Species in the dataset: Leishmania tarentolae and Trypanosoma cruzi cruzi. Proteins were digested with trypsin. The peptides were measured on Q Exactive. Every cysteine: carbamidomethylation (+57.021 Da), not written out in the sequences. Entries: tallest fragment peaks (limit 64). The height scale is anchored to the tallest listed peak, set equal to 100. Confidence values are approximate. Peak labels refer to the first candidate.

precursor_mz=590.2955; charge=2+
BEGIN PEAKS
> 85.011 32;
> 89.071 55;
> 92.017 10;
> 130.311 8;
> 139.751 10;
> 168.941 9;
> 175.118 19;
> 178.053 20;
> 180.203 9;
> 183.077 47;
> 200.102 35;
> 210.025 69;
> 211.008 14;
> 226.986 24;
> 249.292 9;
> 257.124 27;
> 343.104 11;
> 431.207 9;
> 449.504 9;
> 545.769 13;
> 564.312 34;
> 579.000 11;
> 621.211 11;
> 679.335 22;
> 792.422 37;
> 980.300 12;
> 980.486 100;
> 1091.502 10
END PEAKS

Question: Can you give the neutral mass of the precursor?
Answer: In daltons, 1178.576, from (m/z − 1.00728) × 2.

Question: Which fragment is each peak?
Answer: 175.118 -> y1; 183.077 -> b2-NH3; 200.102 -> b2; 257.124 -> b3; 545.769 -> y9-H2O++; 564.312 -> y4; 679.335 -> y5; 792.422 -> y6; 980.486 -> y8

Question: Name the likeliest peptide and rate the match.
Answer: AQGMLDLFER
Assignment confidence: 99%

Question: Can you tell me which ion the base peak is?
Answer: What appears at m/z 980.486 is y8, namely the last 8 residues (GMLDLFER), charge 1+.

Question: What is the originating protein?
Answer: Mitochondrial SSU ribosomal protein (ECC02_002768, A0A7J6YC73, Trypanosoma cruzi), residues 169 to 178 (not unique: other genes encoding it, 2).

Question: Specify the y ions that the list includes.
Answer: y1, y4, y5, y6 and y8.

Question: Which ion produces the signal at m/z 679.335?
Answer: m/z 679.335 represents y5, namely the last 5 residues (DLFER), charge 1+.